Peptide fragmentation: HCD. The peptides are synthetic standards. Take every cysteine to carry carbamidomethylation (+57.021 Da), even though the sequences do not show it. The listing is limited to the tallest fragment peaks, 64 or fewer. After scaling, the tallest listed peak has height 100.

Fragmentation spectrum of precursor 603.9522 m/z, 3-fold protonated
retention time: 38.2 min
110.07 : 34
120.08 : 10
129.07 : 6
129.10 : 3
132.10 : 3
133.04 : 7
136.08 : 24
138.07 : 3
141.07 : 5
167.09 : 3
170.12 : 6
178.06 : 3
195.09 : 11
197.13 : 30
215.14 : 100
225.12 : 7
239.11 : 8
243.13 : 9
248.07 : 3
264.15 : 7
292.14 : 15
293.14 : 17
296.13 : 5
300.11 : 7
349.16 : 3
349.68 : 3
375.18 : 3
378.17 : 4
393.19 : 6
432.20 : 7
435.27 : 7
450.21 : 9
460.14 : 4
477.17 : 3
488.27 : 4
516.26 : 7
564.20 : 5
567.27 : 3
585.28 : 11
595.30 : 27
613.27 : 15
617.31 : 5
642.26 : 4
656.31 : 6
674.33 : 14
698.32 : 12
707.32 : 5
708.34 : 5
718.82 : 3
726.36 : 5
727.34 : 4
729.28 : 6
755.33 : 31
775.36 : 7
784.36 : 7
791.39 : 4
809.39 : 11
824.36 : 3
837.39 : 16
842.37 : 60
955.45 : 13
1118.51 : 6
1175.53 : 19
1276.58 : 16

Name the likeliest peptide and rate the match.
ELPGHTGYLSCCRFL
Probability correct: 0.99

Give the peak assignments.
* 110.07 = immonium H
* 120.08 = immonium F
* 132.10 = y1
* 133.04 = immonium C(cam)
* 136.08 = immonium Y
* 167.09 = int(GH-CO)
* 195.09 = int(GH)
* 215.14 = a2
* 225.12 = b2-H2O
* 239.11 = int(HT)
* 243.13 = b2
* 248.07 = int(SC)
* 292.14 = int(PGH)
* 296.13 = int(GHT)
* 378.17 = y5++
* 393.19 = int(PGHT)
* 435.27 = y3
* 450.21 = int(PGHTG)
* 477.17 = int(CCR)
* 516.26 = b5-H2O
* 564.20 = int(SCCR)
* 595.30 = y4
* 613.27 = int(PGHTGY)
* 617.31 = b6-H2O
* 674.33 = b7-H2O
* 698.32 = y11-H2O++
* 707.32 = y11++
* 755.33 = y5
* 775.36 = y13-H2O++
* 784.36 = y13++
* 824.36 = y6-H2O
* 837.39 = b8-H2O
* 842.37 = y6
* 955.45 = y7
* 1118.51 = y8
* 1175.53 = y9
* 1276.58 = y10

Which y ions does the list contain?
y1, y3, y4, y5, y6, y7, y8, y9, y10, y11 and y13.

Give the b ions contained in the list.
b2.

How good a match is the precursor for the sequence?
The error is +0.5 ppm, given a calculated m/z of 603.9519.